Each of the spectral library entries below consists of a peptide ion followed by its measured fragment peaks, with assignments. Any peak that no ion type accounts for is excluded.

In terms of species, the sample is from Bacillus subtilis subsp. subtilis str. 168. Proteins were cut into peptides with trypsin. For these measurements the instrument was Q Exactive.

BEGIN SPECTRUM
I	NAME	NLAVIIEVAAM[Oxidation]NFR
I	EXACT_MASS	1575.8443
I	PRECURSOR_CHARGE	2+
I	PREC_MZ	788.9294
# m/z	relative abundance	annotation
120.081	6.7	imm(F)
171.113	6.4	AV internal
175.119	12.8	y1
200.140	35.4	a2
211.108	5.7	b2-17
228.135	92.4	b2
271.177	10.9	a3
282.144	6.4	b3-17
284.197	9.3	LAV internal
299.172	100.0	b3
398.239	47.4	b4
511.324	10.2	b5
590.303	8.2	y5-64
654.304	14.5	y5
661.342	7.2	y6-64
725.338	14.8	y6
760.406	11.4	y7-64
824.407	11.0	y7
889.452	18.5	y8-64
953.455	24.7	y8
1002.537	25.5	y9-64
1066.532	35.1	y9
1115.620	32.4	y10-64
1179.629	23.2	y10
1214.686	10.9	y11-64
1278.686	12.0	y11
1285.720	7.0	y12-64
1349.731	4.2	y12
END SPECTRUM
Reliability: very strong

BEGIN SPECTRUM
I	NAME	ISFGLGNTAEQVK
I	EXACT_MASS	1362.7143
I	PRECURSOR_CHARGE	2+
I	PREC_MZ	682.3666
# m/z	relative abundance	annotation
120.081	100.0	imm(F)
129.102	23.4	y1-18
147.113	21.9	y1
173.129	35.6	a2
201.124	46.4	b2
292.129	20.5	SFG internal
330.184	20.3	b3-18
405.213	17.7	b4
574.320	13.9	y5
675.358	13.0	y6
789.399	13.0	y7
846.433	68.6	y8
1016.545	18.5	y10
1163.599	13.6	y11
END SPECTRUM
Reliability: very strong